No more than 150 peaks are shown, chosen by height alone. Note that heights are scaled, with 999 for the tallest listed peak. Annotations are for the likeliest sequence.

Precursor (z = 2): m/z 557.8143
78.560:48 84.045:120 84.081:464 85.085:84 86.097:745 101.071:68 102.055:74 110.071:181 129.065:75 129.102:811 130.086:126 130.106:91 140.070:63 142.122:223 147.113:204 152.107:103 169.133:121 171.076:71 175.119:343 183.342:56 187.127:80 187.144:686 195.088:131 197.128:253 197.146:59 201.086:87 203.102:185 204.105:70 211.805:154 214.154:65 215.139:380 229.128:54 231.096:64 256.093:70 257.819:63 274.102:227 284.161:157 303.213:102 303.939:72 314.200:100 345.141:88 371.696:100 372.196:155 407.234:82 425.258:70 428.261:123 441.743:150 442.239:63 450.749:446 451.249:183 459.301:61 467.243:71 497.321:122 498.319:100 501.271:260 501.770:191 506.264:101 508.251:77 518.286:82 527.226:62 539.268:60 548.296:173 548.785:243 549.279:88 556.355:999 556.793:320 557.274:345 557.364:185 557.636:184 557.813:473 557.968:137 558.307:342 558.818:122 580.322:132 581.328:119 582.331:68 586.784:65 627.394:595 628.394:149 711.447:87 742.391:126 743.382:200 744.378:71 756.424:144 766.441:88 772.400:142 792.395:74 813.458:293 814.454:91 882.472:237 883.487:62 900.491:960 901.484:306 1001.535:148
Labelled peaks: 147.11: y1 +K; 303.21: y2 +R; 459.30: y4 +GV; 627.39: y6 +AP; 314.20: y6(2+); 756.42: y7 +E; 813.46: y8 +G; 407.23: y8(2+); 900.49: y9 +S; 450.75: y9(2+); 1001.54: y10 +T; 501.27: y10(2+); 215.14: b2 +LT; 129.10: y1-H2O; 130.09: y1-NH3; 882.47: y9-H2O; 441.74: y9-H2O(2+); 442.24: y9-NH3(2+); 197.13: b2-H2O; 284.16: b3-H2O; 187.14: a2; 557.81: precursor(2+); 201.09: int(EA); 256.09: int(SGE-H2O); 274.10: int(SGE); 345.14: int(SGEA); 84.05: immonium E-H2O; 84.08: immonium K-NH3; 86.10: immonium L/I; 102.06: immonium E; 85.09: immonium K-NH3+i; 130.11: y1-H2O+i; 451.25: y9(2+)+i; 501.77: y10(2+)+i; 628.39: y6+i; 814.45: y8+i
Rank 1: LTSGEAPGVRK (very high, 99%)
Chemical formula: C47H83N15O16
Precursor error: -0.2 ppm
Share of listed intensity explained: 54%
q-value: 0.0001
Organism: Mus musculus
Observed mass: 1113.614 Da

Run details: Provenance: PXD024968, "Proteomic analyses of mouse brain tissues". The sample analysed here came from Mus musculus. The digestion used trypsin. Measured on Q Exactive HF (HCD).